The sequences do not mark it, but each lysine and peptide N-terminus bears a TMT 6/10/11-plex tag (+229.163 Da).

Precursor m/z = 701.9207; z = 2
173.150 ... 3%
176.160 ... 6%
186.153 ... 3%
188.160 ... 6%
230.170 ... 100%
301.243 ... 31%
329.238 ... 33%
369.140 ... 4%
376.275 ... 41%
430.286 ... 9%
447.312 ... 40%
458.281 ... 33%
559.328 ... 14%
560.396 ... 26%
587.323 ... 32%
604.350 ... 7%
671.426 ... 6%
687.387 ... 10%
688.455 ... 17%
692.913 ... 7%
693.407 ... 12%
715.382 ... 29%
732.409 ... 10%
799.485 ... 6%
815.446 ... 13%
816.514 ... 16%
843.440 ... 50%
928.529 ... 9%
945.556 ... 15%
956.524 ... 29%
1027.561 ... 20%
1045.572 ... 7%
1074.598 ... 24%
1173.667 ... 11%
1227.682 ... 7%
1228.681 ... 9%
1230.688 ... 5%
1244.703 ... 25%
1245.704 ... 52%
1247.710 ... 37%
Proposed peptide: VEEQQLAK
How sure: 99%
Could also be: none
PTMs: only the fixed ones
Precursor error: +2.5 ppm
Intensity explained: 76%
Bond coverage: 7 of 7
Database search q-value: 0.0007
Source protein: SD26038p (Sat, Q8MRT7)
What each peak is: 376.275 = y1 | 447.312 = y2 | 560.396 = y3 | 688.455 = y4 | 816.514 = y5 | 945.556 = y6 | 1074.598 = y7 | 329.238 = b1 | 458.281 = b2 | 587.323 = b3 | 715.382 = b4 | 843.440 = b5 | 956.524 = b6 | 1027.561 = b7 | 671.426 = y4-NH3 | 799.485 = y5-NH3 | 928.529 = y6-NH3 | 301.243 = a1 | 430.286 = a2 | 559.328 = a3 | 687.387 = a4 | 815.446 = a5 | 692.913 = precursor-H2O^2+ | 693.407 = precursor-NH3^2+ | 230.170 = intact tag

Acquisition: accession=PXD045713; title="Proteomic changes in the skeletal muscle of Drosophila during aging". Species sampled: Drosophila melanogaster. Experimental condition: run type: fraction series; strain: w1118; material: thorax (skeletal muscle), male; mixed conditions: age 1 week and 8 weeks; fraction: 7. The peptides result from digestion with trypsin. Fragmentation by HCD; spectra measured on Orbitrap Fusion.